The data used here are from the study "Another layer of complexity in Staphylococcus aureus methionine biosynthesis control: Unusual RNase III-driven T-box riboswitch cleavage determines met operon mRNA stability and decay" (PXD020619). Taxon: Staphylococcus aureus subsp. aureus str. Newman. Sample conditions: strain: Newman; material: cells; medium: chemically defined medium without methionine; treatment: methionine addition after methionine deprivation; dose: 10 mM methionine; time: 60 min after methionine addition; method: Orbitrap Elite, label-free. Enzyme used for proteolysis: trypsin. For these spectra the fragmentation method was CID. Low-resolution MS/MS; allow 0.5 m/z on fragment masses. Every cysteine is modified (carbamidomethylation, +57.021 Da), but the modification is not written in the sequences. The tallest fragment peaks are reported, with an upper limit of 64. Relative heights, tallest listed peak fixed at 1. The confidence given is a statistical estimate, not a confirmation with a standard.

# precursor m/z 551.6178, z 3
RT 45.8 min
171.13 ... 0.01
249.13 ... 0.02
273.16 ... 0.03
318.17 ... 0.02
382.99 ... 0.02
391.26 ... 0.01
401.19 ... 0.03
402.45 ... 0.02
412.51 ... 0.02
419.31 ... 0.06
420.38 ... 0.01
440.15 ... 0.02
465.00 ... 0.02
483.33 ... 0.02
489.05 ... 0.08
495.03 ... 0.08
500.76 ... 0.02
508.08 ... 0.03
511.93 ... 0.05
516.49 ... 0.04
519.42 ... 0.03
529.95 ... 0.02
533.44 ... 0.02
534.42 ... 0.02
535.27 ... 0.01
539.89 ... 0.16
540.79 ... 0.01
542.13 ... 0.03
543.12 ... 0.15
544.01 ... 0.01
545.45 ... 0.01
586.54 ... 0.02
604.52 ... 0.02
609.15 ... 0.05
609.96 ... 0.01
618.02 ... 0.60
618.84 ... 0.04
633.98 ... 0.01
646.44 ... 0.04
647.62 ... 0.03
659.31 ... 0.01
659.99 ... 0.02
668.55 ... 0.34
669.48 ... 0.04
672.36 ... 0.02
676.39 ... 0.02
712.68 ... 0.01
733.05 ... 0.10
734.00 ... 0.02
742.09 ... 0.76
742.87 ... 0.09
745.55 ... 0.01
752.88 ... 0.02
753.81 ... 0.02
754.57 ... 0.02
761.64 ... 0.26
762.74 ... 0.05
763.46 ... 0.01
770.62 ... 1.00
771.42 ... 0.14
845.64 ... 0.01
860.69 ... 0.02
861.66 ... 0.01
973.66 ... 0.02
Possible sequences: {"IGFTPDEEIGRGPHK": 0.99}
Modifications: none; Elemental formula: C73H113N21O23; Calculated mass: 1651.8318 Da; Mass error: -0.2 ppm; Intensity explained: 68%; Bonds covered: 6 of 14; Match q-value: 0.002; Taxon: Staphylococcus aureus; Precursor neutral mass: 1651.832 Da; Order not fixed by the main ion series: P5-D6, E7-H14
Peak identities: 318.17 (b3+), 401.19 (b4-H2O+), 419.31 (b4+), 420.38 (b4+ iso1), 495.03 (y13+++), 511.93 (y9++), 618.02 (y11++), 668.55 (y12++), 733.05 (y13-H2O++), 742.09 (y13++), 753.81 (b14++), 761.64 (y14-H2O++), 770.62 (y14++)